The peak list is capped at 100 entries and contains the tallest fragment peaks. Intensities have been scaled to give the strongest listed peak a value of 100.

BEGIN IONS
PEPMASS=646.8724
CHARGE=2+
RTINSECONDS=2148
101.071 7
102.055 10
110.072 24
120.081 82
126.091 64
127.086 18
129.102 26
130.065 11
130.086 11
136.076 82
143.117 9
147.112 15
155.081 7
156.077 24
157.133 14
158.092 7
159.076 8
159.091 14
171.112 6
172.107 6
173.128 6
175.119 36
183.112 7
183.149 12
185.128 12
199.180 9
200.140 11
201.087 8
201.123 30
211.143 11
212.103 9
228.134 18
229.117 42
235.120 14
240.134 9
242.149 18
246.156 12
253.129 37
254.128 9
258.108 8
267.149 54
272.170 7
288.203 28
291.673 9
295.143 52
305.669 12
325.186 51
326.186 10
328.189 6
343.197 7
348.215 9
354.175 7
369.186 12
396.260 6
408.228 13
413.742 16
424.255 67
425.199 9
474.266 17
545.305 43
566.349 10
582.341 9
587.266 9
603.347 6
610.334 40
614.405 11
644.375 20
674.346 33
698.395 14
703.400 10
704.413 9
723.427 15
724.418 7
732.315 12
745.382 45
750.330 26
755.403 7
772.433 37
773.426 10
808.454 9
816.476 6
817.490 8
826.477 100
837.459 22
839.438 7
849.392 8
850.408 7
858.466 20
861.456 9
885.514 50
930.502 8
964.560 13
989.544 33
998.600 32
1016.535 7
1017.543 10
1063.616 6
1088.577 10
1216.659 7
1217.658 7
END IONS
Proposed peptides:
* FFIIQK(ac)GLER, 0.99
PTMs: acetylation on K6
Chemical formula: C62H97N15O15
Theoretical neutral mass: 1291.7289 Da
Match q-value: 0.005
From protein: 3-oxoacyl-[acyl-carrier protein] reductase (SCO6282, Q93S07)
Protein positions: 136-145
Protein's organism: Streptomyces coelicolor
Specificity: one end was not made by the enzyme
Peak identities: 101.071 [imm Q]; 102.055 [imm E]; 120.081 [imm F]; 126.091 [imm K(ac)-NH3]; 143.117 [imm K(ac)]; 158.092 [y1-NH3]; 175.119 [y1]; 267.149 [a2]; 295.143 [b2]; 408.228 [b3]; 474.266 [y4]; 644.375 [y5]; 755.403 [y6-NH3]; 772.433 [y6]; 885.514 [y7]; 998.600 [y8]

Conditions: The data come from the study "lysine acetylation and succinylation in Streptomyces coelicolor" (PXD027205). Sample: Streptomyces coelicolor. Conditions of this sample: strain: M145; material: mycelium cells; medium: TSB with 50 mM glucose; time: log phase, 2 days. Enzyme: trypsin. Mass spectrometer Q Exactive HF-X, fragmentation HCD.